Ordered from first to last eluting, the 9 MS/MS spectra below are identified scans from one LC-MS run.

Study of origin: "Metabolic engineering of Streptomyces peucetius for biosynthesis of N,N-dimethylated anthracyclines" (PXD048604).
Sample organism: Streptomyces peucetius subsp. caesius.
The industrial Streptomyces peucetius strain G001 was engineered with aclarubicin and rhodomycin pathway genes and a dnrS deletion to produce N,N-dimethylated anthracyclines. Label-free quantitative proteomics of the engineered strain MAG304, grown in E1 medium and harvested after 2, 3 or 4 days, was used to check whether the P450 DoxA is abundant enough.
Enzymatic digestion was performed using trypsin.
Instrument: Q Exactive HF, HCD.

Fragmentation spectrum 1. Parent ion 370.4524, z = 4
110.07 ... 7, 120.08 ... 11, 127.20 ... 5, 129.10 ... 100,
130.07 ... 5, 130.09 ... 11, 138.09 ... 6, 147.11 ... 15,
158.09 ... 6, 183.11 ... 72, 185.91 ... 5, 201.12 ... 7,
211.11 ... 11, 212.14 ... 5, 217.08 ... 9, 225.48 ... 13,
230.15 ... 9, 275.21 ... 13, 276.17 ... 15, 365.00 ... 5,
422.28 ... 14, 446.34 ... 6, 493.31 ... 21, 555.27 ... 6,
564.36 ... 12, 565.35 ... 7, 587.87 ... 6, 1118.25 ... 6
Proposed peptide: EVTKDEVNAAFKK
Conf.: strong
Order taken from the database: E1-N8
Identified fragments:
- immonium F, 120.08
- y1-H2O, 129.10
- y1-NH3, 130.09
- y1, 147.11
- a2, 201.12
- b2-H2O, 211.11
- y2, 275.21
- y3, 422.28
- y4, 493.31
- b5-H2O, 555.27
- y5, 564.36

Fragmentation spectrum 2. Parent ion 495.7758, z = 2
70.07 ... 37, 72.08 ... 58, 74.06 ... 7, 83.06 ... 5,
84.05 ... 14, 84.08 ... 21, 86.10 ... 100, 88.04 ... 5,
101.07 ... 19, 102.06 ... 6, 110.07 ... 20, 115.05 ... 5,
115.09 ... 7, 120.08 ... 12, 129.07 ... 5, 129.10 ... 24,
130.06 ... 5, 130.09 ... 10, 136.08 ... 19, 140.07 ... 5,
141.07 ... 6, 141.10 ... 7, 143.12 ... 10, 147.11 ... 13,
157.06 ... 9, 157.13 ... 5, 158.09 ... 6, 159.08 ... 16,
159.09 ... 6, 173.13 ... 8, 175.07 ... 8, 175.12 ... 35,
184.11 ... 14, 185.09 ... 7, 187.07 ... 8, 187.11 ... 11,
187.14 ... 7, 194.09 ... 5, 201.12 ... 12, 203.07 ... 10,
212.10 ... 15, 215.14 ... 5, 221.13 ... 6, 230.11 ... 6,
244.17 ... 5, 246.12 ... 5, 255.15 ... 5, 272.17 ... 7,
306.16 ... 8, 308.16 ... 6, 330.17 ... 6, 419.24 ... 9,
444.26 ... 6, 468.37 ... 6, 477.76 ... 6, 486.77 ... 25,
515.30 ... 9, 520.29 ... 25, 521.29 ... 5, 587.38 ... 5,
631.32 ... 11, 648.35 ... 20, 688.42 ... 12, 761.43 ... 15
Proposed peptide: QTLQTLMR
Conf.: very strong
Order taken from the database: Q1-T2
Identified fragments:
- immonium T, 74.06
- immonium Q-NH3, 84.05
- immonium L/I, 86.10
- a1, 101.07
- y1-NH3, 158.09
- y1, 175.12
- b2-H2O, 212.10
- b2, 230.11
- y2, 306.16
- y3, 419.24
- p-H2O^2, 486.77
- y4, 520.29
- y5-NH3, 631.32
- y5, 648.35
- y6, 761.43

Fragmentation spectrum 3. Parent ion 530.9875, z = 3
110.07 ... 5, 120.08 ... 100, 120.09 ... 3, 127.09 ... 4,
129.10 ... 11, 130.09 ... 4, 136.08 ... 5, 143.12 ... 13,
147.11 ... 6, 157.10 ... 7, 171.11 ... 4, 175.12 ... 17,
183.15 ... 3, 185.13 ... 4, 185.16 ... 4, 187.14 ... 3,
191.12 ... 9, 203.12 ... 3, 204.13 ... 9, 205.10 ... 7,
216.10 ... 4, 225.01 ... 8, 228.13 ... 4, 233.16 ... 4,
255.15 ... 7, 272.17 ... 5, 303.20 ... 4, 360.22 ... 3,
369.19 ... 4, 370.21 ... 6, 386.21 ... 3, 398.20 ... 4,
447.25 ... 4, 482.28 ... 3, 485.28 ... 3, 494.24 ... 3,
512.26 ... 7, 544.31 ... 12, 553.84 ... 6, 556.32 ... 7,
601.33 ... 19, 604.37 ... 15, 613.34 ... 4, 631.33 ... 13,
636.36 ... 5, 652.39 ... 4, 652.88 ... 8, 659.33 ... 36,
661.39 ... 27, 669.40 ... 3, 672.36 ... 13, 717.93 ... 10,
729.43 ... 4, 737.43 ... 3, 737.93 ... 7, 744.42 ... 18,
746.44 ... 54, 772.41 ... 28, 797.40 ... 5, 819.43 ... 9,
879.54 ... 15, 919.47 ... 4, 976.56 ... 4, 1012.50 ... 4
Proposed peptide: VGLNTARPLLAVNPR
Conf.: very strong
Order taken from the database: T5-A6, P8-L9, L10-A11
Identified fragments:
- a2, 129.10
- b2, 157.10
- y1, 175.12
- y2-NH3, 255.15
- y2, 272.17
- y3-NH3, 369.19
- y3, 386.21
- b11^2, 553.84
- b6, 556.32
- y11^2, 604.37
- y6-NH3, 652.39
- y12-NH3^2, 652.88
- y12^2, 661.39
- y6, 669.40
- y13^2, 717.93
- y14-H2O^2, 737.43
- y14-NH3^2, 737.93
- y14^2, 746.44
- y8, 879.54

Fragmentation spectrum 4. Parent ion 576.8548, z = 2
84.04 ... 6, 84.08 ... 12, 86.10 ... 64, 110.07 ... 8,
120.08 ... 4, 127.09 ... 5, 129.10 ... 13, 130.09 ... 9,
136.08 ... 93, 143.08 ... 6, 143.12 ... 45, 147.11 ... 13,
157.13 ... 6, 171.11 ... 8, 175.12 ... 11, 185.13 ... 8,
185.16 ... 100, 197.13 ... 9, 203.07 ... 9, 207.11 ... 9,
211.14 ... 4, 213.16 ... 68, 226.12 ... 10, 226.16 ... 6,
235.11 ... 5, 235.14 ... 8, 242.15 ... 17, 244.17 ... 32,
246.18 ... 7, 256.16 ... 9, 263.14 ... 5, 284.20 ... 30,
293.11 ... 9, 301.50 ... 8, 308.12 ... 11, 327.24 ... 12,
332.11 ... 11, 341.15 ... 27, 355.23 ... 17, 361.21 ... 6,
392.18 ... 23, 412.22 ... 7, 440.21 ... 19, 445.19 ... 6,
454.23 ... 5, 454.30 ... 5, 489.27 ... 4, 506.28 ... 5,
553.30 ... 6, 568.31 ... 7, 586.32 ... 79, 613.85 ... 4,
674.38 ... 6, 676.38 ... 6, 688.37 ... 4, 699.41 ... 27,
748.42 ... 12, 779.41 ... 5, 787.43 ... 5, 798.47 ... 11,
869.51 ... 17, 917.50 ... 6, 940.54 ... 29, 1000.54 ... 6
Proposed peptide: VLAAVLPQDVK
Conf.: very strong
Order taken from the database: V1-L2
Identified fragments:
- immonium Q-NH3, 84.04
- immonium K-NH3, 84.08
- immonium L/I, 86.10
- y1-H2O, 129.10
- y1-NH3, 130.09
- internal-AA, 143.08
- internal-AV-CO, 143.12
- y1, 147.11
- internal-LA-CO, 157.13
- internal-AV, 171.11
- internal-LA, 185.13
- a2, 185.16
- internal-LP, 211.14
- b2, 213.16
- internal-PQ, 226.12
- internal-AAV, 242.15
- y2, 246.18
- internal-LAA, 256.16
- b3, 284.20
- a4, 327.24
- internal-PQD, 341.15
- b4, 355.23
- y3, 361.21
- internal-PQDV, 440.21
- internal-LPQD, 454.23
- b5, 454.30
- y4, 489.27
- y5-H2O, 568.31
- y5, 586.32
- y6, 699.41
- y7, 798.47
- y8, 869.51
- y9, 940.54

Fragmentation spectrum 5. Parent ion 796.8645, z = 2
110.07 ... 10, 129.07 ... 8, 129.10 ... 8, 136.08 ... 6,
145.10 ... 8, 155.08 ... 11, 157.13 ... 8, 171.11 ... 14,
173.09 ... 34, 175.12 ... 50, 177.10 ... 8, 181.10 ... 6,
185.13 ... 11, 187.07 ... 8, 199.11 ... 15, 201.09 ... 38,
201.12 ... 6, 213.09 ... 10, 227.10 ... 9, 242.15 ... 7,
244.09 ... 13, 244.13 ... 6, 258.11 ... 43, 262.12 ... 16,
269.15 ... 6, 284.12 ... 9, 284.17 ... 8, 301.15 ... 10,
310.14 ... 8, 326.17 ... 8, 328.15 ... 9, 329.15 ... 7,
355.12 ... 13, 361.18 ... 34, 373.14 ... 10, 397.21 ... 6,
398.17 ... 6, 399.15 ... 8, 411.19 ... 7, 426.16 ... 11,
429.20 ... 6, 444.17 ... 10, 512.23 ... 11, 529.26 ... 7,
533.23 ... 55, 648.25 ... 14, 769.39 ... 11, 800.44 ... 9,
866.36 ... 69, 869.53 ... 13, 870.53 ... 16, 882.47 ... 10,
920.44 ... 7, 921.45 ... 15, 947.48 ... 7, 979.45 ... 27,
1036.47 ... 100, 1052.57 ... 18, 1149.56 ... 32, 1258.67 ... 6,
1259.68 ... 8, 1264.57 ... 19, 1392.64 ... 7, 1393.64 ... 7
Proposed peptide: AEGADLGLAFDGDADR
Conf.: very strong
Order taken from the database: A1-E2, A9-F10, G12-D13, A14-D15
Identified fragments:
- internal-GA, 129.07
- internal-LA-CO, 157.13
- internal-LG, 171.11
- a2, 173.09
- y1, 175.12
- internal-LA, 185.13
- internal-EG, 187.07
- b2, 201.09
- internal-GLA, 242.15
- internal-GAD, 244.09
- b3, 258.11
- a4, 301.15
- b4, 329.15
- y3, 361.18
- internal-EGAD, 373.14
- b5-H2O, 426.16
- b5, 444.17
- y5, 533.23
- y6, 648.25
- y8, 866.36
- y9, 979.45
- y10, 1036.47
- y11, 1149.56
- y12, 1264.57
- y14, 1392.64
- y14+i, 1393.64

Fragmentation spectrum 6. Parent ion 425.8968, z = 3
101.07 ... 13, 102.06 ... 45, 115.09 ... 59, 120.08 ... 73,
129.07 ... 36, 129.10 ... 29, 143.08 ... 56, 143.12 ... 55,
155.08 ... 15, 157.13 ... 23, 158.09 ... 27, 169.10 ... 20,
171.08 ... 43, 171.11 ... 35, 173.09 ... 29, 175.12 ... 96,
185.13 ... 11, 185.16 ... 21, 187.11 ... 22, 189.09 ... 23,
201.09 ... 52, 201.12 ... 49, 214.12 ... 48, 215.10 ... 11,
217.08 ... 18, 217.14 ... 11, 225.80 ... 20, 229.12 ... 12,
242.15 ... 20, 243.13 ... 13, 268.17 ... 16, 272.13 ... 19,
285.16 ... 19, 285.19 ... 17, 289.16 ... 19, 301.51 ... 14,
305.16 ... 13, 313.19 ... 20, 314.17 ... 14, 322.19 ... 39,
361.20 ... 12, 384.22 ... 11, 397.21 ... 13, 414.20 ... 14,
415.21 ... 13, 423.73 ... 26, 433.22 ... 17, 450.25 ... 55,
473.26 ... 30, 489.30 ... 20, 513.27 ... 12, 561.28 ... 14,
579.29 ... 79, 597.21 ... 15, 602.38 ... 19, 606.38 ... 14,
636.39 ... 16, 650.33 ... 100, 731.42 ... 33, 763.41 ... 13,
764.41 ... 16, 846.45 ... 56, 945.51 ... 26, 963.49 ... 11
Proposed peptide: AAAVAELAEQFR
Conf.: very strong
Order taken from the database: none
Identified fragments:
- immonium Q, 101.07
- immonium E, 102.06
- a2, 115.09
- immonium F, 120.08
- b2, 143.08
- internal-AV-CO, 143.12
- internal-LA-CO, 157.13
- y1-NH3, 158.09
- internal-AV, 171.11
- internal-AE-CO, 173.09
- y1, 175.12
- internal-LA, 185.13
- internal-AE, 201.09
- b3, 214.12
- internal-AAV, 242.15
- internal-EL, 243.13
- a4, 285.19
- y2-NH3, 305.16
- b4, 313.19
- internal-AEL, 314.17
- y2, 322.19
- b5, 384.22
- y3-NH3, 433.22
- y3, 450.25
- b6, 513.27
- y4-H2O, 561.28
- y4, 579.29
- y5, 650.33
- y6, 763.41
- y8, 963.49

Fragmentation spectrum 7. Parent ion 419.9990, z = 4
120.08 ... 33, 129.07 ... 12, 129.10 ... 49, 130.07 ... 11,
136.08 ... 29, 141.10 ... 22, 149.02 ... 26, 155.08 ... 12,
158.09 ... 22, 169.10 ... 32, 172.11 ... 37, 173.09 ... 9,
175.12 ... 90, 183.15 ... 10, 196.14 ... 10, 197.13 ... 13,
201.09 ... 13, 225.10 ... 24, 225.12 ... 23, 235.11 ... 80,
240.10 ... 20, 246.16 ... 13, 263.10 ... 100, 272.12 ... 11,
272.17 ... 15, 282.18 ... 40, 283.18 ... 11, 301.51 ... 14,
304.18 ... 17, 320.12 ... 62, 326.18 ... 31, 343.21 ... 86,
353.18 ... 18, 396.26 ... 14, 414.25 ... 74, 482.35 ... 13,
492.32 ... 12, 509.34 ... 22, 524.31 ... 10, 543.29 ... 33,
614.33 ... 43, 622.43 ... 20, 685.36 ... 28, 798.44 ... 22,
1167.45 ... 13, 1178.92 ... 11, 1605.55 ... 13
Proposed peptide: KVPALIEQLAAEAPAR
Conf.: very strong
Order taken from the database: K1-A4, E7-Q8
Identified fragments:
- internal-PA-CO, 141.10
- y1-NH3, 158.09
- internal-PA, 169.10
- y3^2, 172.11
- internal-AE-CO, 173.09
- y1, 175.12
- internal-VP, 197.13
- internal-AE, 201.09
- y2, 246.16
- internal-AAE, 272.12
- internal-PAL, 282.18
- y3-NH3, 326.18
- y3, 343.21
- b4, 396.26
- y4, 414.25
- b5-NH3, 492.32
- b5, 509.34
- internal-PALIE, 524.31
- y5, 543.29
- y6, 614.33
- b6, 622.43
- y7, 685.36
- y8, 798.44

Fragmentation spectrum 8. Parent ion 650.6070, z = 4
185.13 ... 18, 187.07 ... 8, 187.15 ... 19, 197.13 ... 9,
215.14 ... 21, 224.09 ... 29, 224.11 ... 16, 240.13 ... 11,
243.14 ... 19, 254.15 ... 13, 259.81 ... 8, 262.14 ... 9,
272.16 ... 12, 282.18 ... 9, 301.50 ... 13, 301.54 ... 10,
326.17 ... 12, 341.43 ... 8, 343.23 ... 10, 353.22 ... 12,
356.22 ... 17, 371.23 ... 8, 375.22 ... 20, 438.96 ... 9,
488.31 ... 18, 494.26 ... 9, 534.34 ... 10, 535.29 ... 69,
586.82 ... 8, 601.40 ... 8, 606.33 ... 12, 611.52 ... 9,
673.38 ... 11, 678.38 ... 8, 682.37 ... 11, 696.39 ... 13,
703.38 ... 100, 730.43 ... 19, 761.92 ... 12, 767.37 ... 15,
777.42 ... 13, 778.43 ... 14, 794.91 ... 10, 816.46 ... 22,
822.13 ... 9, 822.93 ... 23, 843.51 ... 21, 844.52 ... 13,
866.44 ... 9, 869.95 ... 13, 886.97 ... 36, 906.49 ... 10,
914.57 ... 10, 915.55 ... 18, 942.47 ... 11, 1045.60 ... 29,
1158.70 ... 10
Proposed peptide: LASVLETLGAGGGEGEITKLPAPSGFK
Conf.: strong
Order taken from the database: L1-A2, L5-L8, G9-A10, G11-E16, T18-K19, P23-K27
Identified fragments:
- b2, 185.13
- internal-GE, 187.07
- internal-TL-CO, 187.15
- internal-TL-H2O, 197.13
- internal-TL, 215.14
- internal-LE, 243.14
- b3-H2O, 254.15
- b3, 272.16
- internal-LPA, 282.18
- a4, 343.23
- b4-H2O, 353.22
- b4, 371.23
- y5, 535.29
- y6, 606.33
- b7-H2O, 696.39
- y7, 703.38
- y8, 816.46
- y17^2, 822.93
- y19^2, 886.97
- y10, 1045.60
- y11, 1158.70
Probable second peptide in the scan: VLHALDQQQAIELLLDK, 3+, precursor 649.70. Ions: y2 262.14, y3 375.22, y4 488.31, b5 534.34, y5 601.40, y6 730.43

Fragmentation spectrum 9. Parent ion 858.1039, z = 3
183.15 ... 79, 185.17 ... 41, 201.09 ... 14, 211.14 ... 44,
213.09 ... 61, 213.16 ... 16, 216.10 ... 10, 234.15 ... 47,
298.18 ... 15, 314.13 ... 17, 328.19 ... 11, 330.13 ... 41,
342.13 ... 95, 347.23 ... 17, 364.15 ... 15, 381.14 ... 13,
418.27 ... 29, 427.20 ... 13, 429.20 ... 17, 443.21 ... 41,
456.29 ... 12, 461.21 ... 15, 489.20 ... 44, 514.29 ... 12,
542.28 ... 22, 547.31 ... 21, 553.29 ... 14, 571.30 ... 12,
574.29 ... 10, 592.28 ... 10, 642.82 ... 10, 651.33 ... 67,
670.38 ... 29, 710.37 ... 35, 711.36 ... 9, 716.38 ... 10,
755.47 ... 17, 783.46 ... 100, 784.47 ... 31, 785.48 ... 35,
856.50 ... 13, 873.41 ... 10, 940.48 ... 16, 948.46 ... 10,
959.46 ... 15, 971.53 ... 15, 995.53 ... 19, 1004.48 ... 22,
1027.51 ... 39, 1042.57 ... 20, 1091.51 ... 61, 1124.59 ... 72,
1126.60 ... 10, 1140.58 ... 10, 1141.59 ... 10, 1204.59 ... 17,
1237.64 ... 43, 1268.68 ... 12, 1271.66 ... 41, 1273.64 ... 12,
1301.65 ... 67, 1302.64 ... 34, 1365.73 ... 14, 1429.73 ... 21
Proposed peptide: KLVDDVLPDEFPLSM(ox)FYEALSK
Conf.: very strong
Order taken from the database: K1-D4, P8-D9, M15-F16, S21-K22
Identified fragments:
- y2, 234.15
- internal-PLS, 298.18
- internal-LVD, 328.19
- internal-VDD, 330.13
- internal-PDE, 342.13
- y3, 347.23
- internal-YEA, 364.15
- y4, 418.27
- internal-VDDV, 429.20
- internal-LVDD, 443.21
- b4, 456.29
- internal-PDEF, 489.20
- y5, 547.31
- b5-H2O, 553.29
- b5, 571.30
- internal-PLSM(ox)F, 592.28
- y11-NH3^2, 642.82
- y11^2, 651.33
- b6, 670.38
- y6, 710.37
- a7, 755.47
- b7, 783.46
- y8-CH4SO, 940.48
- b9, 995.53
- y8, 1004.48
- y9-CH4SO, 1027.51
- y9, 1091.51
- b10, 1124.59
- y10, 1204.59
- y11-CH4SO, 1237.64
- b11, 1271.66
- y11, 1301.65